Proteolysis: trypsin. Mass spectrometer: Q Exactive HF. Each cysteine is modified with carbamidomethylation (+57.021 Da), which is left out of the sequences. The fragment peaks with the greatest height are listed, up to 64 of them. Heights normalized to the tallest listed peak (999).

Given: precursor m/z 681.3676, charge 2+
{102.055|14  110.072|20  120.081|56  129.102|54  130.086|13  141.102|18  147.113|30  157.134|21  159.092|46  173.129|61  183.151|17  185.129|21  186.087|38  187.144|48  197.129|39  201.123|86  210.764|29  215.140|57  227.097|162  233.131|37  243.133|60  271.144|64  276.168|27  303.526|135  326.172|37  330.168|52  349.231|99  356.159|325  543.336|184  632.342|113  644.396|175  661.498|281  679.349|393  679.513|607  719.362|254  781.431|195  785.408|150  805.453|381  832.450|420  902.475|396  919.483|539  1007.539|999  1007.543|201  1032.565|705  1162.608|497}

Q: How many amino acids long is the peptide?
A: Residues: 12.

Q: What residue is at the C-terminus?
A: Arginine, i.e. R.

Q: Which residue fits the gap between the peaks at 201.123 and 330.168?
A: Gap of 129.045 observed, consistent with residue mass 129.043 for glutamate (E).

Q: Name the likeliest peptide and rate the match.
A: SLELSLSELQSR - confident, 99%

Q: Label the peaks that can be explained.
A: 102.06 (immonium E); 173.13 (a2); 201.12 (b2); 330.17 (b3); 632.34 (y5); 719.36 (y6); 832.45 (y7); 919.48 (y8); 1032.57 (y9)

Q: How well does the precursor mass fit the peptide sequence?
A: Computed m/z 681.3672, giving +0.6 ppm error.

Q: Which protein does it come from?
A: Sulfite oxidase (CHLRE_04g217929v5, A8JEP4), residues 289 to 300.

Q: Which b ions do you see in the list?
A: b2 and b3.